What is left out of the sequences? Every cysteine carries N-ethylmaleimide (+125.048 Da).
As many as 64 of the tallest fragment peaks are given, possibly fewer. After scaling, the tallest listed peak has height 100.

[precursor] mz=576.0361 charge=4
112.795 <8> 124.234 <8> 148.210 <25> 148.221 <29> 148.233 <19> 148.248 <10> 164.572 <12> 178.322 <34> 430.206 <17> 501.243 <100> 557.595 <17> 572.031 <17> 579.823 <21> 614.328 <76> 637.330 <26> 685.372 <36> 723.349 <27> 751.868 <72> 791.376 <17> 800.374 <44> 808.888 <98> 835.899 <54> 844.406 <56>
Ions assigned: 579.823 y9^2+, 637.330 y10^2+ +D, 723.349 y12^2+ +GD, 751.868 y13^2+ +G, 808.888 y14^2+ +N, 844.406 y15^2+ +A, 430.206 b4, 501.243 b5 +A, 614.328 b6 +I, 685.372 b7 +A, 800.374 y14-NH3^2+, 835.899 y15-NH3^2+
Candidates, best first:
- RSDAAIANGGDDQQHIHPSRR (prob. 90%)
Elemental formula: C92H149N37O33; Theoretical neutral mass: 2300.1119 Da; Error: +1.5 ppm; Explained intensity: 76%; Backbone bonds with an ion: 8 of 20; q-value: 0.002; From protein: U3 small nucleolar RNA-associated protein 4 (FGENESH: predicted gene_1.695, A0A0K3C5A3); Protein positions: 871-891; Order taken from the database: R1-A4, G10-D11, Q13-R21

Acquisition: Organisms in this study: Yarrowia lipolytica and Rhodotorula toruloides. Experimental condition: strain: IFO0880; material: cells; method: label-free data-dependent acquisition, Orbitrap Fusion Lumos. The digesting enzyme was trypsin. Fragmentation used: HCD.